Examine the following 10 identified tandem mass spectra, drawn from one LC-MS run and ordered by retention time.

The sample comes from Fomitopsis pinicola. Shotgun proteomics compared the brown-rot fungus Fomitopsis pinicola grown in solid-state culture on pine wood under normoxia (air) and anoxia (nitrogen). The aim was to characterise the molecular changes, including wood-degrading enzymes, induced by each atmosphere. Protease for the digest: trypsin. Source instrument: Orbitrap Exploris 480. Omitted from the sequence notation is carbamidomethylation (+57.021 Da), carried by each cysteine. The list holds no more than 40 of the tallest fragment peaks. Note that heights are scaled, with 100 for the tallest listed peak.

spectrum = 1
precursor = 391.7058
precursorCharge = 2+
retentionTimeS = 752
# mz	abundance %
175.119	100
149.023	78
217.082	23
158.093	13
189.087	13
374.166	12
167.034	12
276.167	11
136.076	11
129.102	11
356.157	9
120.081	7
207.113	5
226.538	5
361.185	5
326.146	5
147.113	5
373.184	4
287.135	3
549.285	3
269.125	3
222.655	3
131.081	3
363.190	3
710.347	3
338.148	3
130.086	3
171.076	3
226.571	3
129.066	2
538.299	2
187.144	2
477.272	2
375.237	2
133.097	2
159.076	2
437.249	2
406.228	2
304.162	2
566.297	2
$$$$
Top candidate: GTFASTAK
Assignment confidence: highly likely, 90%
Fragment annotation:
ion	m/z
immonium F	120.08
y1-H2O	129.10
y1-NH3	130.09
a2	131.08
y1	147.11
b2	159.08
y6-NH3^2+	304.16
y7^2+	363.19
y4	406.23
y5	477.27

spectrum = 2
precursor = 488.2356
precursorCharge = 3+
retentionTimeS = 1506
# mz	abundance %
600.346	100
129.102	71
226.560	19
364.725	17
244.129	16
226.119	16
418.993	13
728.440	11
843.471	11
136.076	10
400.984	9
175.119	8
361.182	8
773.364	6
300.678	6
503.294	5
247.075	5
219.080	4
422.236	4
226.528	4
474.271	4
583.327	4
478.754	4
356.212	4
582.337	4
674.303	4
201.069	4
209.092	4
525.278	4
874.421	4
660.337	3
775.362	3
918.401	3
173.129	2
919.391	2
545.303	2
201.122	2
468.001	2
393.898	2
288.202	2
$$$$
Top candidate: ARPEAYDDALGER
Assignment confidence: highly likely, 90%
Fragment annotation:
ion	m/z
immonium Y	136.08
y1	175.12
y3	361.18
y4	474.27
b5	525.28
y5	545.30
y6	660.34
y7	775.36
b8	918.40

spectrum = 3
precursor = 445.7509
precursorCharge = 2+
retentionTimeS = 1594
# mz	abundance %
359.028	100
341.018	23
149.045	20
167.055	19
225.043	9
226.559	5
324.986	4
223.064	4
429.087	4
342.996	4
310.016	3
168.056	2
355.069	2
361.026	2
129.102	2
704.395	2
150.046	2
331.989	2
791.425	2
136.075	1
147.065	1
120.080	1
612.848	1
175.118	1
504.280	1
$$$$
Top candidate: VSDKEKGK
Assignment confidence: highly likely, 90%
Fragment annotation:
ion	m/z
y1-H2O	129.10
y6	704.40
y7	791.43

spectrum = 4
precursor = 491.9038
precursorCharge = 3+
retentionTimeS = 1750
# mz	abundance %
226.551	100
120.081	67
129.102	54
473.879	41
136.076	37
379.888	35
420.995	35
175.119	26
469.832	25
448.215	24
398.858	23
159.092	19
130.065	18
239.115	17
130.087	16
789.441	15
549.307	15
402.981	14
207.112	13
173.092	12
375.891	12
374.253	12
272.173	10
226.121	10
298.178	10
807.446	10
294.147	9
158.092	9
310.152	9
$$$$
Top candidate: KGSYLFDSQTGDR
Assignment confidence: highly likely, 90%
Fragment annotation:
ion	m/z
immonium F	120.08
immonium Y	136.08
y1-NH3	158.09
y1	175.12
y4	448.22
b5	549.31

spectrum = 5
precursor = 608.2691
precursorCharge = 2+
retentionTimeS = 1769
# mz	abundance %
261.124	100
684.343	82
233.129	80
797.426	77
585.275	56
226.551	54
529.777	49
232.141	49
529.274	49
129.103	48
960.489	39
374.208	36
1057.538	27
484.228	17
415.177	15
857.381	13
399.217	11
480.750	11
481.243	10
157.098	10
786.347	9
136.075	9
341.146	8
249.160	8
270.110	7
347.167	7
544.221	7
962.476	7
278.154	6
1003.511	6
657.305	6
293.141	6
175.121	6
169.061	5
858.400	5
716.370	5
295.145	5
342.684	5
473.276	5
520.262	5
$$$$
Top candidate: EGTAAEIEHVC
Assignment confidence: highly likely, 90%
Fragment annotation:
ion	m/z
b2-H2O	169.06
b3-H2O	270.11
b4-H2O	341.15
y3	415.18
y4	544.22
y5	657.31
y6	786.35
y7	857.38

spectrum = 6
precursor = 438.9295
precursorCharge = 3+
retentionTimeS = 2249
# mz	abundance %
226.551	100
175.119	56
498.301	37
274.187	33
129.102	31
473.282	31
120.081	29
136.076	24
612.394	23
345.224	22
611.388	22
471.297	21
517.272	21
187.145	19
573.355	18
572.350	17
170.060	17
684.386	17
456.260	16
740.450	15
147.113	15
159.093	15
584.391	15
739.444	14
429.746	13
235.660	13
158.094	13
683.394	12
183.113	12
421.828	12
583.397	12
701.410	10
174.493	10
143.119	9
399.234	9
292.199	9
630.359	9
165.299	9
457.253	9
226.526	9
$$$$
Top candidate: KTAAVLTLQDVR
Assignment confidence: highly likely, 90%
Fragment annotation:
ion	m/z
y1-NH3	158.09
y1	175.12
y2	274.19
b5	471.30
y4	517.27
y5	630.36
Probably mixed in: IREVIQVQGIR [z=3] - y3 345.22, b3 399.23, y4 473.28, b4 498.30, y5 572.35, b5 611.39, b6 739.44

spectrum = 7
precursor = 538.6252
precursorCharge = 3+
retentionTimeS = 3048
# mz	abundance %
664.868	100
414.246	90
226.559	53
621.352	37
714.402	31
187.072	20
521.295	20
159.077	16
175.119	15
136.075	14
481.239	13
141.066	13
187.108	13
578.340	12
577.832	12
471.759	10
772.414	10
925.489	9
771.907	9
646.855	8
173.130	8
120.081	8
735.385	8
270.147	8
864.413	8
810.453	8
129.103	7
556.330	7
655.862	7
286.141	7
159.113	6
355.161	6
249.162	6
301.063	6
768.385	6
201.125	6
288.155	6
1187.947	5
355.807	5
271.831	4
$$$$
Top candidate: ADVSSLVDGTIPQRR
Assignment confidence: almost certain, 99%
Fragment annotation:
ion	m/z
a2	159.08
internal VS-CO	159.11
internal SL-CO	173.13
y1	175.12
b2	187.07
internal VS	187.11
internal SL	201.13
internal SSL-H2O	270.15
b3	286.14
internal SSL	288.16
b4-H2O	355.16
y7^2+	414.25
y8^2+	471.76
y9^2+	521.30
y4	556.33
y10^2+	577.83
y11^2+	621.35
y12-H2O^2+	655.86
y12^2+	664.87
y13^2+	714.40
y14^2+	771.91
y14^2+ isotope	772.41
y7-NH3	810.45
y8-NH3	925.49

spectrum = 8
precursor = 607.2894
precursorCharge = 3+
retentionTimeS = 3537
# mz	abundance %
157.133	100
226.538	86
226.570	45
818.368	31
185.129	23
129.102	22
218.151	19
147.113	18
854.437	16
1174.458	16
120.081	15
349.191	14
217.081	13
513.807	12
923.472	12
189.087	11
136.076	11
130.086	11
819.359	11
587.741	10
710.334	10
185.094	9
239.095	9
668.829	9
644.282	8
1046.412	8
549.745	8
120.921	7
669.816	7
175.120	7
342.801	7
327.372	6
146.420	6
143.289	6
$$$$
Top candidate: AISETEEHDFAQLMAK
Assignment confidence: highly likely, 90%
Fragment annotation:
ion	m/z
immonium F	120.08
y1-H2O	129.10
y1-NH3	130.09
y1	147.11
a2	157.13
b2	185.13
internal SE-CO	189.09
internal SE	217.08
y2	218.15
y3	349.19
y12^2+	710.33
y14^2+	818.37
y8	923.47

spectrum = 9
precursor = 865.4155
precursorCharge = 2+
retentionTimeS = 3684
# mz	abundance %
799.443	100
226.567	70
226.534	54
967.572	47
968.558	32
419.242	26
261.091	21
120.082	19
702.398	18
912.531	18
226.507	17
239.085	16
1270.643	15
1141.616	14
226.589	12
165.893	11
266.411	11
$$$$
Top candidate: MEAQENDLPPSVPFR
Assignment confidence: almost certain, 99%
Fragment annotation:
ion	m/z
immonium F	120.08
b2	261.09
y3	419.24
y6	702.40
y7	799.44
y8	912.53
y10	1141.62
y11	1270.64

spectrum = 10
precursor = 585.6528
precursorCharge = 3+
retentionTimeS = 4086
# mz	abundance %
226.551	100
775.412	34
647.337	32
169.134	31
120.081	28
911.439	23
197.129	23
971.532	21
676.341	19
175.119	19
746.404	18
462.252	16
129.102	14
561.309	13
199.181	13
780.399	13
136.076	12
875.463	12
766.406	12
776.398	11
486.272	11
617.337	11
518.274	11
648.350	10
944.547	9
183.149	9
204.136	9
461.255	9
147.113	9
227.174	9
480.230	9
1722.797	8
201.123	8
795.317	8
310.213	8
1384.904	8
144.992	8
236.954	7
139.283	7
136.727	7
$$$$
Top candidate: EVGKDVGVPVVDVWTR
Assignment confidence: highly likely, 90%
Fragment annotation:
ion	m/z
y1	175.12
a2	201.12
y3	462.25
y8^2+	486.27
y4	561.31
y5	676.34
b8-H2O	766.41
y6	775.41
y8	971.53